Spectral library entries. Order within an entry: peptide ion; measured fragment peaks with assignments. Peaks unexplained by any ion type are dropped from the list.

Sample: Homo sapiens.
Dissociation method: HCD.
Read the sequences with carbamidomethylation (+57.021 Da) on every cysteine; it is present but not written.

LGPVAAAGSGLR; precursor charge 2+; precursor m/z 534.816
127.0870|24 (internal GP-28)
155.0824|83 (internal GP)
169.1345|364 (internal PV-28)
171.1136|31 (b2)
175.1202|46 (y1)
197.1297|163 (internal PV)
254.1510|85 (internal GPV)
268.1671|146 (b3)
325.1890|81 (internal GPVA)
339.2040|40 (internal PVAA)
339.2408|112 (a4)
345.2257|21 (y3)
367.2361|41 (b4)
432.2583|30 (y4)
438.2754|44 (b5)
449.7614|247 (y10^2)
467.2633|30 (internal PVAAAG)
478.2707|31 (y11^2)
489.2809|238 (y5)
560.3183|318 (y6)
631.3559|648 (y7)
702.3933|1000 (y8)
801.4611|209 (y9)
898.5130|53 (y10)
955.5365|87 (y11)
How sure: 99%

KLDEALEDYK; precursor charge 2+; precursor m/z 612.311
129.1022|997 (y1-18)
130.0862|190 (y1-17)
136.0755|197 (imm. Y)
147.1128|296 (y1)
224.1755|74 (b2-18)
242.1853|41 (b2)
245.0759|70 (internal DE)
292.1652|145 (y2-18)
310.1755|1000 (y2)
316.1130|168 (internal DEA)
357.2130|82 (b3)
358.1603|101 (internal LDE)
425.2037|220 (y3)
429.1967|142 (internal LDEA)
554.2463|103 (y4)
667.3280|63 (y5)
670.3752|75 (b6)
738.3652|141 (y6)
867.4042|153 (y7)
914.4465|313 (b8)
982.4357|427 (y8)
1095.5220|250 (y9)
How sure: 99%

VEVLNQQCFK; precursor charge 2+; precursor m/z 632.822
102.0549|64 (imm. E)
129.1022|59 (y1-18)
147.1128|85 (y1)
185.1650|138 (internal VL-28)
201.1234|539 (a2)
213.1597|62 (internal VL)
229.1181|1000 (b2)
294.1816|65 (y2)
328.1868|282 (b3)
454.2121|155 (y3)
565.2384|62 (y4-17)
582.2709|132 (y4)
693.2998|67 (y5-17)
710.3290|121 (y5)
807.3495|84 (y6-17)
824.3710|508 (y6)
937.4553|461 (y7)
1036.5239|358 (y8)
1165.5647|69 (y9)
How sure: 99%

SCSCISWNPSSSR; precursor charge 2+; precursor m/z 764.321
133.0427|55 (imm. C(cam))
175.1192|66 (y1)
220.0753|104 (a2)
248.0698|445 (b2)
262.1506|52 (y2)
317.0925|57 (b3-18)
335.1012|108 (b3)
349.1844|68 (y3)
361.1527|69 (internal SCI)
477.1239|101 (b4-18)
495.1329|100 (b4)
516.2444|51 (y5-17)
533.2677|738 (y5)
580.2215|50 (a5)
608.2191|49 (b5)
647.3104|418 (y6)
833.3904|333 (y7)
920.4221|1000 (y8)
1033.5062|257 (y9)
1193.5383|140 (y10)
1280.5675|356 (y11)
How sure: 99%